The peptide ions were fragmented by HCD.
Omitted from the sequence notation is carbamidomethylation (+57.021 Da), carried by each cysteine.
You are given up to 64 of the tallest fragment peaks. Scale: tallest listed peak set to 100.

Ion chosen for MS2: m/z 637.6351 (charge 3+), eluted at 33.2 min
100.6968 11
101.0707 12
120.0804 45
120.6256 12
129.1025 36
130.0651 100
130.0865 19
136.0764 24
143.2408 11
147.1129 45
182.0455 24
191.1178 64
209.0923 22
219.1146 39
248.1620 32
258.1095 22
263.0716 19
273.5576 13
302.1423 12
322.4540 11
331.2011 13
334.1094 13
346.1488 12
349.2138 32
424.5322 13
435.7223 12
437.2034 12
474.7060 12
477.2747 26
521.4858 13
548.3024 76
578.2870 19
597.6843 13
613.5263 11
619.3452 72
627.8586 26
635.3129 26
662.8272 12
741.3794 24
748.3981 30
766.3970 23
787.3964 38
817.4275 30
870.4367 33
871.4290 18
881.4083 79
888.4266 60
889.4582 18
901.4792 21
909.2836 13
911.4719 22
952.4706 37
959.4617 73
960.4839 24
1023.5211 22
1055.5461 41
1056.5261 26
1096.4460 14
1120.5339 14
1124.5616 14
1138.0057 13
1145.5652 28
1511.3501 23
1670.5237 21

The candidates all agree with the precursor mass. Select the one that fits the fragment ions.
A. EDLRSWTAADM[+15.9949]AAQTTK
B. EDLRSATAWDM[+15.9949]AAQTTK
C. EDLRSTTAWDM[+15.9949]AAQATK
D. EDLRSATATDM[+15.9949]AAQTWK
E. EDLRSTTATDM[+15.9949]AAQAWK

The answer is A, EDLRSWTAADM[+15.9949]AAQTTK.

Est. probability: 99%
Fragment annotation: 147.1129: y1 +K, 248.1620: y2 +T, 349.2138: y3 +T, 477.2747: y4 +Q, 548.3024: y5 +A, 619.3452: y6 +A, 881.4083: y8 +DM[+15.9949], 888.4266: b7, 959.4617: b8 +A, 129.1025: y1-H2O, 130.0865: y1-NH3, 331.2011: y3-H2O, 258.1095: internal AAD, 334.1094: internal ADM[+15.9949], 101.0707: immonium Q